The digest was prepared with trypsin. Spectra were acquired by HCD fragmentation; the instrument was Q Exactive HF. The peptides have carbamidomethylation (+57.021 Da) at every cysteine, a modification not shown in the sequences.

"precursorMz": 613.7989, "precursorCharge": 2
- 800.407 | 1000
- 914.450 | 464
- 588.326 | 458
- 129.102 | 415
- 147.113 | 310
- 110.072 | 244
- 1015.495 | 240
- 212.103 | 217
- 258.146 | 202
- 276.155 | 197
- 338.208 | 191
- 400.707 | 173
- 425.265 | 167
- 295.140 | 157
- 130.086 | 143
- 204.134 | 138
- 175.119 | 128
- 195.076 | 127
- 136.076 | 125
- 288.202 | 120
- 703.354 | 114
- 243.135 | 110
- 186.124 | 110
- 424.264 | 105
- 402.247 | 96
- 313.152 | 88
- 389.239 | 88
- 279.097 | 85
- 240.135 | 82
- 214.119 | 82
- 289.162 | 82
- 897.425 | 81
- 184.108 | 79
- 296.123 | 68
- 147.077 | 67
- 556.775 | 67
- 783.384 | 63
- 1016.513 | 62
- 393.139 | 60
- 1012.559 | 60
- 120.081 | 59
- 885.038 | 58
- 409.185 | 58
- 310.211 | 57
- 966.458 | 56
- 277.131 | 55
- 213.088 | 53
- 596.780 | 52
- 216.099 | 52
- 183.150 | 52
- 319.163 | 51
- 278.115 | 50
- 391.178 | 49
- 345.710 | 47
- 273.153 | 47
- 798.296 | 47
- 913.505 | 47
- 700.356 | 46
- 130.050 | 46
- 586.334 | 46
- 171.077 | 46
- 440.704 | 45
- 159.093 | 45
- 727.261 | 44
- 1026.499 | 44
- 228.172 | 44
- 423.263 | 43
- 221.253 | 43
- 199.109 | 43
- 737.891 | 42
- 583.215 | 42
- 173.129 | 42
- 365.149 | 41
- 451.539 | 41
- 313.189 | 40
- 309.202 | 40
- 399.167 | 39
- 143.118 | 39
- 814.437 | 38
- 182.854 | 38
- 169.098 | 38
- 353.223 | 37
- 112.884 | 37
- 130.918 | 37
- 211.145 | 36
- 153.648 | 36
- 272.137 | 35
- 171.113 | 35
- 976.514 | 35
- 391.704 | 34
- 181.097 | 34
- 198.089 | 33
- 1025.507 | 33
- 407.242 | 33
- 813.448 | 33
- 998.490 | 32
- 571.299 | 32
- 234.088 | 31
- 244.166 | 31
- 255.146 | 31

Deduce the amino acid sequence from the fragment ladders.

Converting the precursor at m/z 613.7989 (2+) to neutral mass gives 1225.583 Da.

y ladder (C-terminus first), start = water + proton (19.018):
y1 175.119: +156.101 = R
y2 289.162: +114.043 = N
y3 402.247: +113.085 = L/I
y4 588.326: +186.079 = W
y5 703.354: +115.028 = D
y6 800.407: +97.053 = P
y7 914.450: +114.043 = N
y8 1015.495: +101.045 = T
The whole peptide (MH+) lies 211.10 above the last y ion, matching a gap (could be N + P, in either order)

The b series is read from the N-terminus and starts from a proton (1.007):
b2 212.103: +211.096 = a gap (could be N + P, in either order)
b3 313.152: +101.049 = T

That gives (211.096 Da)TNPDWLNR; these steps do not settle the rest. Mass does not tell L from I, so L stands for either.

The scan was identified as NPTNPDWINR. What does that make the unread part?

NP accounts for the 211.096 gap (calc. 211.096).
Total: 1225.584 Da calculated, 1225.583 Da from the precursor.

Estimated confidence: almost certain
Fragment annotation:
175.119: y1
289.162: y2
402.247: y3
588.326: y4
703.354: y5
800.407: y6
400.707: y6^2
914.450: y7
1015.495: y8
556.775: y9^2
212.103: b2
313.152: b3
272.137: y2-NH3
571.299: y4-NH3
783.384: y6-NH3
391.704: y6-H2O^2
897.425: y7-NH3
195.076: b2-NH3
295.140: b3-H2O
296.123: b3-NH3
409.185: b4-H2O
184.108: a2
171.113: PT-CO internal
181.097: PT-H2O internal
198.089: TN-H2O internal
199.109: PT internal
213.088: PD internal
216.099: TN internal
399.167: PDW internal
159.093: immonium W